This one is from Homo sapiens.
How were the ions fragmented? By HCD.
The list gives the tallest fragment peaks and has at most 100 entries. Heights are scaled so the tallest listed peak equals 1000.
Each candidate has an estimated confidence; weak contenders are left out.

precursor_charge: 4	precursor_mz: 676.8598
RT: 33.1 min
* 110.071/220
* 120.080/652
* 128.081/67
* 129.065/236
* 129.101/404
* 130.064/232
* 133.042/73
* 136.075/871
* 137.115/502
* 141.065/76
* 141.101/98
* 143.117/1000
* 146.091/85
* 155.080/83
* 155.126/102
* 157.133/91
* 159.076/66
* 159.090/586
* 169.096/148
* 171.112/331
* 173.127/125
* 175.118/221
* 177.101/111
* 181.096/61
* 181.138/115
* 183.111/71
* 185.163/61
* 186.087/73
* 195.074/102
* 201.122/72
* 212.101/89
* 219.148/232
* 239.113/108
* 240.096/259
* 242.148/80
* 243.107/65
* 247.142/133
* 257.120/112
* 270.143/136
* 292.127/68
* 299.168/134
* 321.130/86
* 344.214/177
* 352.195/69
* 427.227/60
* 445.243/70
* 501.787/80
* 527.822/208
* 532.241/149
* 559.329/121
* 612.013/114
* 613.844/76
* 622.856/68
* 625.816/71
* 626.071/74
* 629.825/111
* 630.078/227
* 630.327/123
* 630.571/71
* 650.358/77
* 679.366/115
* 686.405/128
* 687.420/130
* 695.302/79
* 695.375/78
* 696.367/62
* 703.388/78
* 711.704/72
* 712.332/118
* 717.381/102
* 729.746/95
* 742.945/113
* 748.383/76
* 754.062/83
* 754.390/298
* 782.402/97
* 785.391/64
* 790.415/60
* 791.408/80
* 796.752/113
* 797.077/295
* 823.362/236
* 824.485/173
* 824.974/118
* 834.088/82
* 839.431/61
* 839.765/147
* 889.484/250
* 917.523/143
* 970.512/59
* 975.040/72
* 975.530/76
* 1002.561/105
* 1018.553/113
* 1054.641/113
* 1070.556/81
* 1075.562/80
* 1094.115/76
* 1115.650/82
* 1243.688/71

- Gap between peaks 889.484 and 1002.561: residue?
  Gap of 113.077 observed, consistent with residue mass 113.084 for leucine or isoleucine (L/I).

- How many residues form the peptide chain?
  Peptide length = 22 residues.

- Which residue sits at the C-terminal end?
  Arginine, written R.

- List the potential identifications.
    GLQQQNSDWYLKQLLSDKQQKR (99%)

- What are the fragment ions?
  - imm. Y, 136.075
- a2, 143.117
- imm. W, 159.090
- b2, 171.112
- y1, 175.118
- b3, 299.168
- y5 2+, 344.214
- b4, 427.227
- y7 2+, 445.243
- y8 2+, 501.787
- y4, 559.329
- y14 3+, 612.013
- y10-NH3 2+, 613.844
- y15 3+, 650.358
- y16 3+, 679.366
- y11 2+, 686.405
- y5, 687.420
- y17 3+, 717.381
- y12 2+, 742.945
- y13 2+, 824.485
- y7, 889.484
- y14 2+, 917.523
- y15 2+, 975.040
- y8, 1002.561
- y16 2+, 1018.553
- y17 2+, 1075.562
- y9, 1115.650
- y10, 1243.688

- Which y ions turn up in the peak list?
  y1, y4, y5, y7, y8, y9, y10, y11, y12, y13, y14, y15, y16 and y17.

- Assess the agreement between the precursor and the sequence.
  The theoretical value, m/z 676.8596, yields a relative error of +0.3 ppm.

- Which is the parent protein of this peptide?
  Ras GTPase-activating-like protein IQGAP1 (IQGAP1, P46940), residues 337 to 358.

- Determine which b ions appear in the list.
  b2, b3 and b4.